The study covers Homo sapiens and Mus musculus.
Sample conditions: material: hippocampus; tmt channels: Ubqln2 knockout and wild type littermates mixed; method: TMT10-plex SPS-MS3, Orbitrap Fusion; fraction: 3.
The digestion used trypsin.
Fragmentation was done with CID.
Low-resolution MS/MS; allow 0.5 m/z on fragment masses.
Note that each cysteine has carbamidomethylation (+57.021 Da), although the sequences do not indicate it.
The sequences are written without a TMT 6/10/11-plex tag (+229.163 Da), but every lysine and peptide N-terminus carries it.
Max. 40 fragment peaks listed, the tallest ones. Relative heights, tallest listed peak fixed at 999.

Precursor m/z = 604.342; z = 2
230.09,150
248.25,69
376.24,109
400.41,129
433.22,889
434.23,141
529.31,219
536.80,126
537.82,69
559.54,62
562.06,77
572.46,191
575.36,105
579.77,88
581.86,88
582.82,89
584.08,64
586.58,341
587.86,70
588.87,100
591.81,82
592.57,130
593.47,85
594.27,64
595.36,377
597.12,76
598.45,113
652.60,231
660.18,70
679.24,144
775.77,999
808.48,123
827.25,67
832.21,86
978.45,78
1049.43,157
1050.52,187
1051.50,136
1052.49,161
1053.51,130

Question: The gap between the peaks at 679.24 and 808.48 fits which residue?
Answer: The spacing comes out at 129.24. That corresponds to glutamate (E), residue mass 129.04.

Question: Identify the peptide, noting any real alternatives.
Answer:
* GIEMDGK (highly likely)

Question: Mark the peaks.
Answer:
* 376.24 = y1
* 400.41 = b2
* 433.22 = y2
* 434.23 = y2 isotope
* 529.31 = b3
* 595.36 = precursor-18^2+
* 660.18 = b4
* 679.24 = y4
* 808.48 = y5
* 832.21 = b6

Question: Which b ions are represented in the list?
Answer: b2, b3, b4 and b6.

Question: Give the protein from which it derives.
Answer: Sodium/calcium exchanger 3 (SLC8A3, P57103, Homo sapiens), residues 284 to 290 (other genes whose proteins hold it: 1).

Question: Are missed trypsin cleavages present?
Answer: The peptide contains none.

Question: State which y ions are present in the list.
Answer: y1, y2, y4 and y5.